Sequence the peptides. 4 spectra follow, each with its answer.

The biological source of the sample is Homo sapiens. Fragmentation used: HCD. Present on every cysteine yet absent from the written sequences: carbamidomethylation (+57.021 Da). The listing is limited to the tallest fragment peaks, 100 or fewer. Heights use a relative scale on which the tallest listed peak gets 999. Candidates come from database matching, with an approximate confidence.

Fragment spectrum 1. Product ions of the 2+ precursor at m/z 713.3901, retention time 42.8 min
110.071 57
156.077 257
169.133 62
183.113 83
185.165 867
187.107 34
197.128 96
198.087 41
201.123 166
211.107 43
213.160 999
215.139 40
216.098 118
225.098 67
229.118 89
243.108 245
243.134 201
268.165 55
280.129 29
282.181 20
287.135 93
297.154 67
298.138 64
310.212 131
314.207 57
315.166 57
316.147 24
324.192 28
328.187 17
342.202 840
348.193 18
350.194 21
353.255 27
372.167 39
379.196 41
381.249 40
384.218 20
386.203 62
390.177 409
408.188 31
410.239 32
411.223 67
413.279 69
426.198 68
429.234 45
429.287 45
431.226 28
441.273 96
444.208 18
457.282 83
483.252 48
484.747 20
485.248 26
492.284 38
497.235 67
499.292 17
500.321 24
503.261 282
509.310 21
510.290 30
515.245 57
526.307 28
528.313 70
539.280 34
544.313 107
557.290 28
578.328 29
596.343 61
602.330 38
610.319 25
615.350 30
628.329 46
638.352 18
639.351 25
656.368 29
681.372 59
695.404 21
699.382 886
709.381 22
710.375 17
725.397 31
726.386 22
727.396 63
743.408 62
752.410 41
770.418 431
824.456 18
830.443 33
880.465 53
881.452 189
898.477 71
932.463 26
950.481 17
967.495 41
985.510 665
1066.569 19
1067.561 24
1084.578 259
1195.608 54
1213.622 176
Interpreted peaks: 156.077 y1 +H, 243.108 y2 +S, 390.177 y3 +F, 503.261 y4 +I, 602.330 y5 +V, 699.382 y6 +P, 350.194 y6 2+, 770.418 y7 +A, 898.477 y8 +Q, 985.510 y9 +S, 1084.578 y10 +V, 1213.622 y11 +E, 213.160 b2 +VL, 342.202 b3 +E, 441.273 b4 +V, 727.396 b7 +SQA, 824.456 b8 +P, 225.098 y2-H2O, 372.167 y3-H2O, 485.248 y4-H2O, 681.372 y6-H2O, 752.410 y7-H2O, 880.465 y8-H2O, 881.452 y8-NH3, 967.495 y9-H2O, 484.747 y9-NH3 2+, 1066.569 y10-H2O, 1067.561 y10-NH3, 1195.608 y11-H2O, 324.192 b3-H2O, 510.290 b5-H2O, 638.352 b6-H2O, 709.381 b7-H2O, 710.375 b7-NH3, 185.165 a2, 314.207 a3, 413.279 a4, 169.133 internal PV-CO, 187.107 internal VS, 197.128 internal PV, 198.087 internal SQ-H2O, 201.123 internal EV-CO, 211.107 internal EV-H2O, 215.139 internal LE-CO, 216.098 internal SQ, 229.118 internal EV, 243.134 internal LE, 268.165 internal APV, 287.135 internal SQA, 297.154 internal QAP, 310.212 internal PVI, 315.166 internal VSQ, 348.193 internal IFS, 381.249 internal APVI, 386.203 internal VSQA, 429.234 internal LEVS, 444.208 internal EVSQ, 457.282 internal PVIF, 544.313 internal PVIFS, 110.071 immonium H
Potential peptides: {"VLEVSQAPVIFSH": "secure"}
Elemental formula: C66H104N16O19
Precursor error: -0.5 ppm
Residues the ladder does not order: V1-L2

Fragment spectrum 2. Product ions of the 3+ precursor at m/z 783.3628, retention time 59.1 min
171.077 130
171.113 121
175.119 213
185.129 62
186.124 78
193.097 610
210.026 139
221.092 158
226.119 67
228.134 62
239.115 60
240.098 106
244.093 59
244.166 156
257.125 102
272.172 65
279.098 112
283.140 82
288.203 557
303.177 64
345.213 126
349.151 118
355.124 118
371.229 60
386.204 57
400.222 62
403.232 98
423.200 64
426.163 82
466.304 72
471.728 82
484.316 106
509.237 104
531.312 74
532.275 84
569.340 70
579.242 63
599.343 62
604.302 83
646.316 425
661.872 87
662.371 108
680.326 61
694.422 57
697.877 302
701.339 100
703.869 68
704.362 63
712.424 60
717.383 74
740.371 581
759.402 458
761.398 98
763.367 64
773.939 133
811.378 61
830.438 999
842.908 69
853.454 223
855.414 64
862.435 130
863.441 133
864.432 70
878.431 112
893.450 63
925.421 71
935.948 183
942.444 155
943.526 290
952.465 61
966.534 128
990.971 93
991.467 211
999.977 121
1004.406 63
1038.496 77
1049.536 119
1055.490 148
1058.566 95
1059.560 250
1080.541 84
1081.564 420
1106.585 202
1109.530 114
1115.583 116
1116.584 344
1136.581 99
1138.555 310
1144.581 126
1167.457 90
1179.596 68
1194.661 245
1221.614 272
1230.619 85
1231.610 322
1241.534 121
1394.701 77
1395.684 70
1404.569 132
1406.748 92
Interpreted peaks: 175.119 y1 +R, 288.203 y2 +L, 403.232 y3 +D, 532.275 y4 +E, 646.316 y5 +N, 759.402 y6 +L, 830.438 y7 +A, 943.526 y8 +I, 1106.585 y9 +Y, 1221.614 y10 +D, 1406.748 y12 +GK, 703.869 y12 2+, 842.908 y14 2+ +YD, 878.431 y15 2+ +A, 935.948 y16 2+ +D, 999.977 y17 2+ +Q, 221.092 b2 +GY, 349.151 b3 +Q, 1404.569 b12, 386.204 y3-NH3, 990.971 y17-H2O 2+, 991.467 y17-NH3 2+, 1055.490 y18-NH3 2+, 193.097 a2
Potential peptides: {"GYQQDAYDGKDYIALNEDLR isolated at M+1": "probable"}
Elemental formula: C102H151N27O37
Residues the ladder does not order: G1-Y2, Y7-D8, G9-K10

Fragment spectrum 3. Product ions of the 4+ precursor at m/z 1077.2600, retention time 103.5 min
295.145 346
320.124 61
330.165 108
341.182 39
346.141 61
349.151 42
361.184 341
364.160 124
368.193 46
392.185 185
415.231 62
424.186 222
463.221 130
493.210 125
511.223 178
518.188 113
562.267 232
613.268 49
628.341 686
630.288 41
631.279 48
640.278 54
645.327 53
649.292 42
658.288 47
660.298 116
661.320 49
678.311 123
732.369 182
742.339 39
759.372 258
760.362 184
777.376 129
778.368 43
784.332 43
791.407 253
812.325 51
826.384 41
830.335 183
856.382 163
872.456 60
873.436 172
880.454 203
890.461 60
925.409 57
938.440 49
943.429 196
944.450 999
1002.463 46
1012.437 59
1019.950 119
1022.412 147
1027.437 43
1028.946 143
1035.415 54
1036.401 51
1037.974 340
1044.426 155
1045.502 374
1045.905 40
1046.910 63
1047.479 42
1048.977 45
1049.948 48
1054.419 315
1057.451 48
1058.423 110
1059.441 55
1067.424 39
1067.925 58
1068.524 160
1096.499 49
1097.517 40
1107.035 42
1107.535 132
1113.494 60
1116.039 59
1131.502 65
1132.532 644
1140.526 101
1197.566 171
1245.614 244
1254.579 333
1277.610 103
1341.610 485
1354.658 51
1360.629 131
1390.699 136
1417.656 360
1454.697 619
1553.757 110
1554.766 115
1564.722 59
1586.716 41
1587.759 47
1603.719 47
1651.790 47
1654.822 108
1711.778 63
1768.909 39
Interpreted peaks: 361.184 y3 +ADR, 628.341 y6 +PGI, 791.407 y7 +Y, 938.440 y8 +M(+15.99), 1140.526 y10 +TT, 1197.566 y11 +G, 1254.579 y12 +G, 1341.610 y13 +S, 1454.697 y14 +L, 1553.757 y15 +V, 777.376 y15 2+, 1654.822 y16 +T, 1116.039 y21 2+, 562.267 y10-NH3 2+, 1277.610 y13-CH4SO, 1390.699 y14-CH4SO, 1107.035 y21-H2O 2+, 1107.535 y21-NH3 2+, 349.151 internal FNS, 392.185 internal DLY, 463.221 internal DLYA, 1554.766 y15 iso1
Potential peptides: {"HETTFNSIMKCDVDIRKDLYANTVLSGGTTM(+15.99)YPGIADR": "probable"}
Elemental formula: C184H293N51O62S3
Precursor error: -9.2 ppm
Residues the ladder does not order: H1-K17, D18-N22, P33-I35, A36-R38

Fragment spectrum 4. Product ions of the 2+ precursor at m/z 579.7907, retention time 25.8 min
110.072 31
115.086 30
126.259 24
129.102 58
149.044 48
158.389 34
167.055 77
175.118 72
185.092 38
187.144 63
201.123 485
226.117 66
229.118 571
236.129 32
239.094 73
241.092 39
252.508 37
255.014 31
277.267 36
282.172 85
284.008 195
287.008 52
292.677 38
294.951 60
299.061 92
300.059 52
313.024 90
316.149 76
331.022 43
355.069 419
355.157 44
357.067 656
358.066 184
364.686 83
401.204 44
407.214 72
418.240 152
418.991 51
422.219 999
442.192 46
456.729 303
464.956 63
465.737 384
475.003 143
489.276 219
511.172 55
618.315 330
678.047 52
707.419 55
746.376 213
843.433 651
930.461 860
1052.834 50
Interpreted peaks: 175.118 y1 +R, 418.240 y4 +SGV, 489.276 y5 +A, 618.315 y6 +E, 746.376 y7 +Q, 843.433 y8 +P, 422.219 y8 2+, 930.461 y9 +S, 465.737 y9 2+, 229.118 b2 +VE, 316.149 b3 +S, 364.686 y7-H2O 2+, 456.729 y9-H2O 2+, 201.123 a2, 185.092 internal SP, 226.117 internal PQ, 355.157 internal PQE, 442.192 internal ESPQ
Potential peptides: {"VESPQEASGVR": "secure"}
Elemental formula: C47H79N15O19
Precursor error: -0.7 ppm
Residues the ladder does not order: V1-E2, S8-V10